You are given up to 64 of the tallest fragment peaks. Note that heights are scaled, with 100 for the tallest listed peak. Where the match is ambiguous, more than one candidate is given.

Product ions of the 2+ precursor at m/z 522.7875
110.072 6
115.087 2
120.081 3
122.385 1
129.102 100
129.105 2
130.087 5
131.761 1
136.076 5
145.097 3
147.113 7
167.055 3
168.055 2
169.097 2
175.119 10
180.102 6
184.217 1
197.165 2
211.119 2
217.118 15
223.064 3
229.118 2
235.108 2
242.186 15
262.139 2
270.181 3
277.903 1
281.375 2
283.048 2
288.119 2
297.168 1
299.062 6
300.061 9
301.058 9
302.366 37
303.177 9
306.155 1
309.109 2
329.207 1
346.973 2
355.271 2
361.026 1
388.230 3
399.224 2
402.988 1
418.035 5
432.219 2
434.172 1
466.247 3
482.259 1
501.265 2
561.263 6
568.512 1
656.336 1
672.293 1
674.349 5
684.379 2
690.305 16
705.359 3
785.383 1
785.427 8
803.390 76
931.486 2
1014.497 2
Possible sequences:
#1 IKLEEEQR - almost certain, 99%
PTMs: none; Chemical formula: C44H77N13O16; Theoretical neutral mass: 1043.5611 Da; Share of listed intensity explained: 32%; Observed mass: 1043.560 Da; Order not shown by the fragments: none
Assignments:
mz,ion
803.39,y6
690.31,y5
242.19,b2
175.12,y1
303.18,y2
561.26,y4
466.25,y7++
432.22,y3
931.49,y7
355.27,b3
672.29,y5-H2O
785.38,y6-H2O

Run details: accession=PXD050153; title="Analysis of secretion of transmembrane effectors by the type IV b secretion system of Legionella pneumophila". Sample organism: Legionella pneumophila. Proteins were proteolysed with trypsin. For these measurements the instrument was Q Exactive and fragmentation was done by HCD.